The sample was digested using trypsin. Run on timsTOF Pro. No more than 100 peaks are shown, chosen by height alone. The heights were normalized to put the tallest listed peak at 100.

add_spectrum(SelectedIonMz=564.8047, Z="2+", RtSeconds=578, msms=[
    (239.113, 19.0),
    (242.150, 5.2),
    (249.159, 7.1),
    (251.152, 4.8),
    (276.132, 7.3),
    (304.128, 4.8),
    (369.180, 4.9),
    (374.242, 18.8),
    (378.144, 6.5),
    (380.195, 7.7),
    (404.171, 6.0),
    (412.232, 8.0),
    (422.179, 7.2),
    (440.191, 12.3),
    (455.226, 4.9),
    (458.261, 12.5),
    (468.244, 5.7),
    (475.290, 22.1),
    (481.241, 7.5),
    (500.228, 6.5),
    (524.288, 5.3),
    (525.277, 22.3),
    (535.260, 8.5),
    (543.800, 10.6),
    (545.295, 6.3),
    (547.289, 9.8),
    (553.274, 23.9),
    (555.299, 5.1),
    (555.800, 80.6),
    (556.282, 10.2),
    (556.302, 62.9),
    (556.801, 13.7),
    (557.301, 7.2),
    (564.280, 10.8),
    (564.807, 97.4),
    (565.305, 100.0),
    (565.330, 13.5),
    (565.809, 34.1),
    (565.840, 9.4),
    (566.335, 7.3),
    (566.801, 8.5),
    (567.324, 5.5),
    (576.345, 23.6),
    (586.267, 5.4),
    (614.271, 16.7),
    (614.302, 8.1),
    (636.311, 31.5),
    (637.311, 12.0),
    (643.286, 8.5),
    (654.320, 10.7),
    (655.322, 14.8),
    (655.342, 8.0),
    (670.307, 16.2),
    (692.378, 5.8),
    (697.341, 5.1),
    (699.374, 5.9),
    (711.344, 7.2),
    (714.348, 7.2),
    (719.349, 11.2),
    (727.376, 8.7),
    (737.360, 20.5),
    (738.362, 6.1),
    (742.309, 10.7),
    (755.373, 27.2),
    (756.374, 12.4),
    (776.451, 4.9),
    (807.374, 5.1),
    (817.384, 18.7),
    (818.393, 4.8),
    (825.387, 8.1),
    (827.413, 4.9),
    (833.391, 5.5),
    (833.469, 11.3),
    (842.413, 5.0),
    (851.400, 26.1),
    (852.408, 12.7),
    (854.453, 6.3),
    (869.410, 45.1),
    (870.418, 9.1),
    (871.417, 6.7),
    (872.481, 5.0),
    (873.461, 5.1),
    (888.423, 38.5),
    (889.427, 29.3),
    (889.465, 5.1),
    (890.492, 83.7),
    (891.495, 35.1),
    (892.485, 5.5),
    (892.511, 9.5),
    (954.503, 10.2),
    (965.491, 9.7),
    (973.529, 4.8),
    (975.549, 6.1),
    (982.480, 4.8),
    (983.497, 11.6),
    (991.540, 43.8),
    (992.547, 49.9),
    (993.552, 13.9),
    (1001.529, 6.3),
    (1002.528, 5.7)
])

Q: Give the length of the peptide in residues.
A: Peptide length = 11 residues.

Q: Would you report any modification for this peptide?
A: Nope.

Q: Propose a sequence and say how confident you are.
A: HTGGSLTTNLK (0.99)

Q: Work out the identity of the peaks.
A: b2 239.113, b8-H2O^2+ 369.180, y3 374.242, b5-H2O 422.179, b5 440.191, y4-NH3 458.261, y4 475.290, a6 525.277, b6-H2O 535.260, b6 553.274, precursor-H2O^2+ 555.800, precursor-NH3^2+ 556.282, precursor-H2O^2+ M+1 556.302, precursor-H2O^2+ M+2 556.801, precursor-H2O^2+ M+3 557.301, precursor^2+ 564.807, precursor^2+ M+1 565.305, precursor^2+ M+2 565.809, y5 576.345, b7-H2O 636.311, b7-H2O M+1 637.311, b7 654.320, a8 727.376, b8-H2O 737.360, b8-H2O M+1 738.362, b8 755.373, b8 M+1 756.374, y7 776.451, y8 833.469, b9-H2O 851.400, b9-H2O M+1 852.408, b9 869.410, b9 M+1 870.418, b9 M+2 871.417, y9-H2O 872.481, y9-NH3 873.461, y9 890.492, y9 M+1 891.495, a10 954.503, y10-H2O 973.529, b10 982.480, y10 991.540, y10 M+1 992.547, y10 M+2 993.552

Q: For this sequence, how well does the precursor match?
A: Against the calculated m/z of 564.8040, the error is +1.2 ppm.

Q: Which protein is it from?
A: Acid ceramidase-like protein (BJG266_LOCUS3174, A0A814J956, Adineta steineri), residues 186 to 196; number of other genes with the same peptide: 2.

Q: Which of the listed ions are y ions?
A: y3, y4, y5, y7, y8, y9 and y10.

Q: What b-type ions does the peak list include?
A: b2, b5, b6, b7, b8, b9 and b10.